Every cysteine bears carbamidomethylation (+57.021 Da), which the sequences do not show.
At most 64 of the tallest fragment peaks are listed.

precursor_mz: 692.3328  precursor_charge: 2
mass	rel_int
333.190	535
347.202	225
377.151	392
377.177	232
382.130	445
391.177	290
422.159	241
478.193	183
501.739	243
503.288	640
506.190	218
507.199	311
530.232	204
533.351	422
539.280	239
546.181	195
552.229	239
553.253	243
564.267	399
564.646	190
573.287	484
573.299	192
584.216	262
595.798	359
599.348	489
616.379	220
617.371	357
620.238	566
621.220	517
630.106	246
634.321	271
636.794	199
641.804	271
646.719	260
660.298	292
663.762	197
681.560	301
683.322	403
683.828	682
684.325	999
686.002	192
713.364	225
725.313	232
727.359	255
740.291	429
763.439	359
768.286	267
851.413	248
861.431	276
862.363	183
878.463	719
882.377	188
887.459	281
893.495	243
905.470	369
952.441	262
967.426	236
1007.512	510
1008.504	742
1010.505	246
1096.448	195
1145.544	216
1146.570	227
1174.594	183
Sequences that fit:
* (-17.03)-QQHEDFINTIR: secure
Mods: cyclisation to pyroglutamate on the N-terminus | Molecular formula: C60H90N18O20 | Precursor mass error: -4.9 ppm | Intensity explained: 39% | Backbone bonds with an ion: 6 of 10 | Neutral mass: 1382.651 Da
Fragment assignments: 377.151 [b3+], 382.130 [int HED], 503.288 [y4+], 506.190 [b4+], 564.267 [y9-NH3++], 599.348 [y5-NH3+], 616.379 [y5+], 621.220 [b5+], 683.322 [precursor-H2O++], 683.828 [precursor-NH3++], 684.325 [precursor-NH3++ isotope], 740.291 [a6+], 763.439 [y6+], 768.286 [b6+], 861.431 [y7-NH3+], 878.463 [y7+], 1007.512 [y8+], 1096.448 [b9+]

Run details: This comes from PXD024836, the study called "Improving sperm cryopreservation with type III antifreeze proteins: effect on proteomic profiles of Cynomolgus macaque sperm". Enzyme: trypsin. Data were collected on timsTOF Pro.